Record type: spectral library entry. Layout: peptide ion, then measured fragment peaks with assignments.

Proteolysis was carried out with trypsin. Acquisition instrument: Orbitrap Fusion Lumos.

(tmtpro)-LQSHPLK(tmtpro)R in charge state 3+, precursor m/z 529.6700
226.81;22
226.83;22
230.17;10
305.21;7 intact tag
323.23;5
385.73;6 b4++
409.28;6 y4++
418.30;18 b1+
451.32;13
523.99;12 parent-NH3+++
546.36;10 b2+
628.69;5
633.39;15 b3+
641.90;6
657.42;5
677.92;6
679.42;10
707.93;14
713.44;100
715.44;54
716.44;85
770.45;19 b4+
800.53;13 y4-NH3+
817.55;21 y4+
896.55;6
897.55;7
898.54;11
1041.65;10 y6+
1169.71;7 y7+
1193.70;5
1264.73;52
1266.72;26
1272.74;22
1274.76;17
1275.75;9
1276.76;41
1278.75;30
1292.72;16
1304.75;7
1305.76;10
Assignment confidence: high

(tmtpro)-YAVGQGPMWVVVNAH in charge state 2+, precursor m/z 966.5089
110.07;23 immonium H
156.08;69 y1+
159.09;42 immonium W
226.82;29
227.11;34 y2+
307.10;8
324.13;10 y3-NH3+
341.16;41 y3+
415.18;7 internal PMW
423.20;8 y4-NH3+
440.22;35 y4+
440.28;11 a1+
440.75;45
468.28;39 b1+
472.20;7 internal GPMW
489.27;62
539.32;45 b2+
554.79;20
571.27;8
610.39;7 a3+
633.83;11
638.38;69 b3+
638.83;7
647.83;60
695.40;22 b4+
697.37;23
756.35;8
795.47;10 a5+
823.46;74 b5+
824.45;9
880.48;85 b6+
958.00;8 parent-NH3++
1080.58;11 a8+
1108.58;100 b8+
1264.67;9
1266.66;21 a9+
1294.65;35 b9+
1393.72;34 b10+
1492.79;19 b11+
1591.87;8 b12+
Assignment confidence: high

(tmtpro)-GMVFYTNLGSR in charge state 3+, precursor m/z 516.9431
110.07;75
120.08;55 immonium F
136.08;51 immonium Y
221.08;10
225.04;12
226.81;17
226.83;13
230.17;8
239.09;38
305.21;16 intact tag
319.17;23 y3+
327.72;95
362.24;29 b1+
378.24;16
378.74;24
392.24;100
404.28;12
418.30;46
432.26;17 y4+
442.27;18
449.28;13
451.32;51
465.28;19 a2+
493.28;84 b2+
538.35;74
546.30;31 y5+
553.34;14
555.36;12
564.35;17 a3+
592.34;85 b3+
647.35;53 y6+
651.43;45
654.43;18
677.41;9
711.42;9 a4+
739.41;52 b4+
764.52;16
784.48;9
810.41;39 y7+
957.48;11 y8+
Assignment confidence: high